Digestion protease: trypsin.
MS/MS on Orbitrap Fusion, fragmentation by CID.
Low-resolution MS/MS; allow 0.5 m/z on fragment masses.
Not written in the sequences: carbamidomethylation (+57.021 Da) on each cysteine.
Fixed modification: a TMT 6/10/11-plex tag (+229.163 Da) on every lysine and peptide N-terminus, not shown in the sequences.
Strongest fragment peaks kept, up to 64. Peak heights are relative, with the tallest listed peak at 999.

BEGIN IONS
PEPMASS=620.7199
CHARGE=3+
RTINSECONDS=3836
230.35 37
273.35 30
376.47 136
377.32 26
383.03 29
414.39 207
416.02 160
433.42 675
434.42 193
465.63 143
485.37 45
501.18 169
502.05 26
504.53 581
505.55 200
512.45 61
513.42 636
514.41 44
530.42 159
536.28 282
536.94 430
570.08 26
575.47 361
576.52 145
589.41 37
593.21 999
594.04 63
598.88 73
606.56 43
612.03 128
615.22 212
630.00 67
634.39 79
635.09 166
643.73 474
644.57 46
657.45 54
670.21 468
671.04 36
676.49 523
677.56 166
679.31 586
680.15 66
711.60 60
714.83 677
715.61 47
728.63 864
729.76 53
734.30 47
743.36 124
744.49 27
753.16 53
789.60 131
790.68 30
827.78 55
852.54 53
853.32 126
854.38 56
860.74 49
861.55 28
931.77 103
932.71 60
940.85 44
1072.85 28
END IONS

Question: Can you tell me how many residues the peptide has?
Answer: Its length is 12 residues.

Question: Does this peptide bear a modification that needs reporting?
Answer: No reportable modification.

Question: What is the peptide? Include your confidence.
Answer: KNEVAALTAAGK, 0.99

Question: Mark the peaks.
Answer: y1 (376.47), y2 (433.42), y3 (504.53), y4 (575.47), y5 (676.49), y6 (789.60), y7 (860.74), y8 (931.77), b3^2+ (416.02), b4^2+ (465.63), b5^2+ (501.18), b6^2+ (536.28), b7^2+ (593.21), b8^2+ (643.73), b9^2+ (679.31), b10^2+ (714.83), b11^2+ (743.36), b9-H2O^2+ (670.21), y1 13C (377.32), y2 13C (434.42), y3 13C (505.55), y4 13C (576.52), y5 13C (677.56), y6 13C (790.68), y7 13C (861.55), y8 13C (932.71)